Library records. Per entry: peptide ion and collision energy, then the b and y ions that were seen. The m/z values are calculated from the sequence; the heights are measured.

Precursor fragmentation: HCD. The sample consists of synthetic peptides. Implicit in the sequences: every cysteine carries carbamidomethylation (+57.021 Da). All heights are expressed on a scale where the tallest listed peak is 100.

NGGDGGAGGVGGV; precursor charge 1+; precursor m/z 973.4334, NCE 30
1) Masse 232.129, Int. 49.2 y3
2) Masse 344.120, Int. 44.4 b4
3) Masse 445.241, Int. 92.0 y6
4) Masse 516.278, Int. 31.7 y7
5) Masse 529.200, Int. 55.6 b7
6) Masse 573.299, Int. 39.7 y8
7) Masse 586.222, Int. 46.0 b8
8) Masse 630.321, Int. 41.3 y9
9) Masse 643.243, Int. 82.5 b9
10) Masse 742.311, Int. 100.0 b10

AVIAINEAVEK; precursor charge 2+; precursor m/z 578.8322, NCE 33
1) Masse 147.113, Int. 7.0 y1
2) Masse 171.113, Int. 57.0 b2
3) Masse 276.155, Int. 12.0 y2
4) Masse 284.197, Int. 35.0 b3
5) Masse 355.234, Int. 17.0 b4
6) Masse 375.224, Int. 17.0 y3
7) Masse 401.719, Int. 2.0 y7++
8) Masse 446.261, Int. 19.0 y4
9) Masse 575.304, Int. 13.0 y5
10) Masse 689.346, Int. 55.0 y6
11) Masse 711.404, Int. 3.0 b7
12) Masse 802.430, Int. 67.0 y7
13) Masse 873.468, Int. 100.0 y8
14) Masse 986.552, Int. 51.0 y9

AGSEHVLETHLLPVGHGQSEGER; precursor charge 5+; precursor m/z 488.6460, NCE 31
1) Masse 129.066, Int. 12.0 b2
2) Masse 175.119, Int. 11.0 y1
3) Masse 354.505, Int. 2.0 b10+++
4) Masse 361.183, Int. 12.0 y3
5) Masse 384.851, Int. 5.0 y11+++
6) Masse 392.200, Int. 2.0 b11+++
7) Masse 450.202, Int. 21.0 y8++
8) Masse 460.241, Int. 2.0 y13+++
9) Masse 478.713, Int. 22.0 y9++
10) Masse 490.226, Int. 5.0 y4
11) Masse 505.927, Int. 8.0 y14+++
12) Masse 528.247, Int. 10.0 y10++
13) Masse 531.254, Int. 9.0 b10++
14) Masse 539.609, Int. 7.0 y15+++
15) Masse 576.773, Int. 100.0 y11++
16) Masse 581.268, Int. 2.0 b6
17) Masse 587.796, Int. 3.0 b11++
18) Masse 620.318, Int. 9.0 y17+++
19) Masse 633.315, Int. 35.0 y12++
20) Masse 644.338, Int. 2.0 b12++
21) Masse 653.341, Int. 6.0 y18+++
22) Masse 689.857, Int. 11.0 y13++
23) Masse 699.027, Int. 3.0 y19+++
24) Masse 705.316, Int. 9.0 y6
25) Masse 758.387, Int. 2.0 y14++
26) Masse 762.338, Int. 41.0 y7
27) Masse 823.394, Int. 2.0 b8
28) Masse 899.397, Int. 6.0 y8
29) Masse 924.442, Int. 4.0 b9
30) Masse 929.974, Int. 2.0 y17++
31) Masse 956.418, Int. 18.0 y9
32) Masse 1055.486, Int. 5.0 y10
33) Masse 1152.539, Int. 8.0 y11

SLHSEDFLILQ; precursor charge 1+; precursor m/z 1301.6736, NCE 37
1) Masse 147.076, Int. 3.0 y1
2) Masse 260.160, Int. 5.0 y2
3) Masse 338.182, Int. 100.0 b3
4) Masse 425.214, Int. 28.0 b4
5) Masse 554.257, Int. 13.0 b5
6) Masse 669.284, Int. 91.0 b6
7) Masse 816.352, Int. 61.0 b7
8) Masse 929.436, Int. 23.0 b8
9) Masse 1042.520, Int. 3.0 b9

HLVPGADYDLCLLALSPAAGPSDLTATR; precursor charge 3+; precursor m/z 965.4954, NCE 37
1) Masse 175.119, Int. 12.0 y1
2) Masse 251.150, Int. 23.0 b2
3) Masse 276.167, Int. 4.0 y2
4) Masse 345.682, Int. 1.0 b7++
5) Masse 347.204, Int. 5.0 y3
6) Masse 350.219, Int. 38.0 b3
7) Masse 427.214, Int. 3.0 b8++
8) Masse 430.727, Int. 2.0 y8++
9) Masse 448.251, Int. 6.0 y4
10) Masse 484.727, Int. 8.0 b9++
11) Masse 504.293, Int. 2.0 b5
12) Masse 541.269, Int. 12.0 b10++
13) Masse 561.336, Int. 43.0 y5
14) Masse 575.330, Int. 7.0 b6
15) Masse 578.801, Int. 7.0 y12++
16) Masse 621.285, Int. 8.0 b11++
17) Masse 622.318, Int. 2.0 y13++
18) Masse 676.362, Int. 4.0 y6
19) Masse 677.827, Int. 8.0 b12++
20) Masse 690.357, Int. 17.0 b7
21) Masse 734.369, Int. 3.0 b13++
22) Masse 763.394, Int. 3.0 y7
23) Masse 769.887, Int. 2.0 b14++
24) Masse 853.420, Int. 8.0 b8
25) Masse 860.447, Int. 20.0 y8
26) Masse 917.469, Int. 40.0 y9
27) Masse 918.472, Int. 14.0 b17++
28) Masse 968.447, Int. 39.0 b9
29) Masse 988.506, Int. 22.0 y10
30) Masse 989.509, Int. 11.0 b19++
31) Masse 1059.543, Int. 15.0 y11
32) Masse 1081.531, Int. 27.0 b10
33) Masse 1156.596, Int. 100.0 y12
34) Masse 1241.562, Int. 27.0 b11
35) Masse 1243.628, Int. 39.0 y13
36) Masse 1354.646, Int. 18.0 b12
37) Masse 1356.712, Int. 14.0 y14
38) Masse 1427.749, Int. 8.0 y15
39) Masse 1467.730, Int. 3.0 b13
40) Masse 1538.767, Int. 4.0 b14
41) Masse 1540.833, Int. 3.0 y16
42) Masse 1738.883, Int. 1.0 b16

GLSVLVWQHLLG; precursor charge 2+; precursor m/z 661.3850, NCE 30
1) Masse 171.113, Int. 60.9 b2
2) Masse 189.123, Int. 20.3 y2
3) Masse 258.145, Int. 76.6 b3
4) Masse 357.213, Int. 53.1 b4
5) Masse 377.206, Int. 1.6 y6++
6) Masse 426.740, Int. 3.1 y7++
7) Masse 439.266, Int. 100.0 y4
8) Masse 470.297, Int. 39.1 b5
9) Masse 483.282, Int. 4.7 y8++
10) Masse 510.785, Int. 29.7 b9++
11) Masse 567.325, Int. 31.2 y5
12) Masse 569.366, Int. 18.8 b6
13) Masse 753.404, Int. 95.3 y6
14) Masse 755.445, Int. 3.1 b7
15) Masse 852.473, Int. 89.1 y7
16) Masse 965.557, Int. 87.5 y8
17) Masse 1020.562, Int. 17.2 b9
18) Masse 1064.625, Int. 17.2 y9
19) Masse 1133.647, Int. 31.2 b10
20) Masse 1151.657, Int. 25.0 y10

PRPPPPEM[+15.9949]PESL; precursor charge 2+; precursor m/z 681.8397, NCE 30
1) Masse 132.102, Int. 4.0 y1
2) Masse 219.134, Int. 13.0 y2
3) Masse 254.161, Int. 100.0 b2
4) Masse 348.177, Int. 1.0 y3
5) Masse 351.214, Int. 2.0 b3
6) Masse 386.211, Int. 6.0 b7++
7) Masse 445.229, Int. 57.0 y4
8) Masse 448.267, Int. 2.0 b4
9) Masse 459.729, Int. 38.0 b8++
10) Masse 508.255, Int. 5.0 b9++
11) Masse 545.319, Int. 10.0 b5
12) Masse 572.776, Int. 35.0 b10++
13) Masse 592.265, Int. 6.0 y5
14) Masse 616.292, Int. 24.0 b11++
15) Masse 633.313, Int. 2.0 y11++
16) Masse 642.372, Int. 2.0 b6
17) Masse 771.415, Int. 24.0 b7
18) Masse 818.360, Int. 4.0 y7
19) Masse 915.413, Int. 7.0 y8
20) Masse 918.450, Int. 77.0 b8
21) Masse 1012.466, Int. 2.0 y9
22) Masse 1109.518, Int. 33.0 y10
23) Masse 1144.546, Int. 6.0 b10

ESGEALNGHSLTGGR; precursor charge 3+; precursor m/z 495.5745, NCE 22
1) Masse 217.082, Int. 4.0 b2
2) Masse 274.103, Int. 2.0 b3
3) Masse 289.162, Int. 2.0 y3
4) Masse 364.196, Int. 3.0 y7++
5) Masse 390.210, Int. 7.0 y4
6) Masse 392.707, Int. 15.0 y8++
7) Masse 449.728, Int. 66.0 y9++
8) Masse 503.294, Int. 2.0 y5
9) Masse 506.270, Int. 73.0 y10++
10) Masse 541.789, Int. 100.0 y11++
11) Masse 590.326, Int. 5.0 y6
12) Masse 606.310, Int. 6.0 y12++
13) Masse 634.821, Int. 36.0 y13++
14) Masse 678.337, Int. 9.0 y14++
15) Masse 784.406, Int. 2.0 y8

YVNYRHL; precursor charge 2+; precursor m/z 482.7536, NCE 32
1) Masse 132.102, Int. 1.0 y1
2) Masse 263.139, Int. 9.0 b2
3) Masse 269.161, Int. 6.0 y2
4) Masse 351.688, Int. 6.0 y5++
5) Masse 377.182, Int. 2.0 b3
6) Masse 401.222, Int. 9.0 y6++
7) Masse 417.206, Int. 2.0 b6++
8) Masse 425.262, Int. 5.0 y3
9) Masse 588.325, Int. 15.0 y4
10) Masse 696.346, Int. 4.0 b5
11) Masse 702.368, Int. 100.0 y5
12) Masse 801.437, Int. 25.0 y6
13) Masse 833.405, Int. 3.0 b6